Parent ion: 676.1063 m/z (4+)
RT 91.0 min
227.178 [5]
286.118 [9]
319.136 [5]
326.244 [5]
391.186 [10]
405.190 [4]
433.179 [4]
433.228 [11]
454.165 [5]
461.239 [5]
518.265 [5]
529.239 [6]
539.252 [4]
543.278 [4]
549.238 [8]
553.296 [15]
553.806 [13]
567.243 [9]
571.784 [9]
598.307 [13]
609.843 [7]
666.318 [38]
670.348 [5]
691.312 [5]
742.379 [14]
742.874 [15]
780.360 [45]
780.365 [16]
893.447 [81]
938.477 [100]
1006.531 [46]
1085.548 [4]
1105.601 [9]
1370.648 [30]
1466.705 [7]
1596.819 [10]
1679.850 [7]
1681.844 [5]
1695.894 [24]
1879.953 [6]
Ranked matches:
* DHGGSIVNIIVLLNNGFPTAAHSGAAR (99%)
PTMs: none
Elemental formula: C118H189N37O36
Precursor error: -5.0 ppm
Intensity explained: 75%
Bond coverage: 14 of 26
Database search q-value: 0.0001
Fragment assignments:
m/z 461.239: y5
m/z 598.307: y6
m/z 938.477: y10
m/z 1085.548: y11
m/z 543.278: y11^2+
m/z 571.784: y12^2+
m/z 1370.648: y14
m/z 742.379: y15^2+
m/z 1596.819: y16
m/z 1695.894: y17
m/z 454.165: b5
m/z 567.243: b6
m/z 666.318: b7
m/z 780.365: b8
m/z 893.447: b9
m/z 1006.531: b10
m/z 1105.601: b11
m/z 553.296: b11^2+
m/z 609.843: b12^2+
m/z 1466.705: y15-NH3
m/z 549.238: b6-H2O
m/z 539.252: a6
m/z 326.244: internal-IIV
m/z 433.179: internal-NNGF

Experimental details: Organism of origin: Rattus norvegicus. The sample: strain: Sprague-Dawley; material: liver tissue. The sample was digested using trypsin. Acquisition instrument: impact II.